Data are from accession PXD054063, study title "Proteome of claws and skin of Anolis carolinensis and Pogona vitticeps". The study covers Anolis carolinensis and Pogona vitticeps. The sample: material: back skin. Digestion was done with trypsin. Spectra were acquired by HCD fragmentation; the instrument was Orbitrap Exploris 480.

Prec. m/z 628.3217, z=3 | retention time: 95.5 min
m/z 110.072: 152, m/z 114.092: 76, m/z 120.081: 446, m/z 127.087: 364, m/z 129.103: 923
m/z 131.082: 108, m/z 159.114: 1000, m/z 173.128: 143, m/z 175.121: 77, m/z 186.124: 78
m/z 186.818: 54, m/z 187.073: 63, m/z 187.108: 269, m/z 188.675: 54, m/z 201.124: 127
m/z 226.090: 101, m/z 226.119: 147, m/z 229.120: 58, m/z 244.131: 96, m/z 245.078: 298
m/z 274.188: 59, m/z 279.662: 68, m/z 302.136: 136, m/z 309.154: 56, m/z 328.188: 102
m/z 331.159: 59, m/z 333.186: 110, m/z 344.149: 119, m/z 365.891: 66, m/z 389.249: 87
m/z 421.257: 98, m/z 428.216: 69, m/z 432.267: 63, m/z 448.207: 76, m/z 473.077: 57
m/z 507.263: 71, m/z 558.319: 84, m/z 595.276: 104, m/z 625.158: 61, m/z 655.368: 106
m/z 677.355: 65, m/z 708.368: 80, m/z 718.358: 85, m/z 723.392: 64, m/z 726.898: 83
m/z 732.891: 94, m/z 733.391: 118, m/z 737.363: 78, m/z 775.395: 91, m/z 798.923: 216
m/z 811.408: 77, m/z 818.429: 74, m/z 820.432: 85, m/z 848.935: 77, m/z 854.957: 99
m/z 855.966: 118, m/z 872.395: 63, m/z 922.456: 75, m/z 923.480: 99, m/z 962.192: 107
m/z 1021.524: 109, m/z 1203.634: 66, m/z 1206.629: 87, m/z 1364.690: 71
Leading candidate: SVDEVFGKVVDIFDKEG
Conf.: 99%
Mods: none
Share of listed intensity explained: 34%
Backbone bonds with an ion: 10 of 16
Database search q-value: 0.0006
Protein's organism: Pogona vitticeps
Identified fragments: Imm-F 120.081, a2 159.114, y2-H2O 187.073, b2 187.108, b3 302.136, int VDI 328.188, int VDE 344.149, y4 448.207, y5 595.276, y12(2+) 677.355, y6 708.368, y13(2+) 726.898, y15(2+) 848.935, y8 922.456, y9 1021.524, y11 1206.629